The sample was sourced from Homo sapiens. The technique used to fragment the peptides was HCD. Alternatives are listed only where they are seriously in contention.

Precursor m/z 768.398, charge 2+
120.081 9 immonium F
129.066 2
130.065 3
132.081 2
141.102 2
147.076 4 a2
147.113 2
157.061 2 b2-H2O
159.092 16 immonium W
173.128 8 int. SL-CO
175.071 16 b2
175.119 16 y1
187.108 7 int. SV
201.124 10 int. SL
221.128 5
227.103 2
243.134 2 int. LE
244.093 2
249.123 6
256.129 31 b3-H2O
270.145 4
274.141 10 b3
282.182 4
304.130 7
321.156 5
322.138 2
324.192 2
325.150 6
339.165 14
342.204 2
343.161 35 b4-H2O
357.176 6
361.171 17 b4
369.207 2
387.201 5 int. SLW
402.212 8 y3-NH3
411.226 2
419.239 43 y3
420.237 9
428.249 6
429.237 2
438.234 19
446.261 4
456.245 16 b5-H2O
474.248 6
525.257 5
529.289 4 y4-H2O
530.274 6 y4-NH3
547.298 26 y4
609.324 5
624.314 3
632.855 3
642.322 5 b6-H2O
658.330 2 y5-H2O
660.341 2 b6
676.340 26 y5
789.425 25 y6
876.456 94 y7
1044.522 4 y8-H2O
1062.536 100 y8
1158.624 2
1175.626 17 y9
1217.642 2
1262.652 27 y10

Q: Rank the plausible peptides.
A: SSVSLWSLEQPFR (prob. 99%)

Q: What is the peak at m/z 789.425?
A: Ion: y6. m/z: 789.425. Corresponds to the last 6 residues (LEQPFR), charge 1+.

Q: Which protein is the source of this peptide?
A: Phosphatidylinositol 4,5-bisphosphate 3-kinase catalytic subunit delta isoform (PIK3CD, O00329), residues 312 to 324.